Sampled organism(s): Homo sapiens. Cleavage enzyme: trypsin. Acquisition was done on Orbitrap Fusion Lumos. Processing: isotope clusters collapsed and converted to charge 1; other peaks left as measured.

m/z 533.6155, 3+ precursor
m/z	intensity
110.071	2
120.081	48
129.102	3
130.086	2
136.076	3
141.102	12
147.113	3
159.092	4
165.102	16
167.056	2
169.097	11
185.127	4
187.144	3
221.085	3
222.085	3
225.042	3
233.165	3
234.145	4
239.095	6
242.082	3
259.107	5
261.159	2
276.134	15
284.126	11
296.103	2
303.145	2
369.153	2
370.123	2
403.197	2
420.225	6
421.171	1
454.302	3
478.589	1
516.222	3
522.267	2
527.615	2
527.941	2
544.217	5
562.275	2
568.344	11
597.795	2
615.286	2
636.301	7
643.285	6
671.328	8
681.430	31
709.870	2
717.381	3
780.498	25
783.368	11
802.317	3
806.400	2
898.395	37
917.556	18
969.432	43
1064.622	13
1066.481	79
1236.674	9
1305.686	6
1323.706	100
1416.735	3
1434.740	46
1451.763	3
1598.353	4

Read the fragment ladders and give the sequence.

The precursor, m/z 533.6155 with charge state 3+, has neutral mass 1597.825 Da.

With water plus a proton (19.018) as the starting point, the y ladder from the C-terminus reads:
y1 185.127: +166.109 = R(+10.01)
y ion 454.302: +269.175 = a gap that fits L/I + R (order open)
y ion 568.344: +114.042 = N
y ion 681.430: +113.086 = L/I
y ion 780.498: +99.068 = V
y ion 917.556: +137.058 = H
y ion 1064.622: +147.066 = F
y ion 1236.674: +172.052 = a gap that fits D + G (order open)
y ion 1323.706: +87.032 = S
y ion 1451.763: +128.057 = Q
Between the last y ion and the whole peptide (MH+): 147.07 = F

The steps fix FQS[172.052 Da]FHVLN[269.175 Da]R(+10.01), where a mass stands for residues that they leave open. L stands for leucine or isoleucine, which have the same mass.

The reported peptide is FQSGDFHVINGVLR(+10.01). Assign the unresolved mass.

Gap 172.052 -> GD (172.048)
Gap 269.175 -> GVL (269.174)
The peptide's calculated mass is 1597.824 Da.

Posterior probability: 0.99
Peak annotations: [(1323.706, "y12"), (120.081, "imm F"), (1434.740, "y13-NH3"), (681.430, "y6"), (780.498, "y7"), (917.556, "y8"), (276.134, "b2"), (1064.622, "y9"), (568.344, "y5"), (1236.674, "y11"), (1305.686, "y12-H2O"), (259.107, "b2-NH3"), (185.127, "y1"), (1451.763, "y13"), (802.317, "b7-NH3"), (717.381, "y13-H2O++"), (454.302, "y4"), (110.071, "imm H"), (527.941, "p-NH3+++"), (527.615, "p-H2O+++")]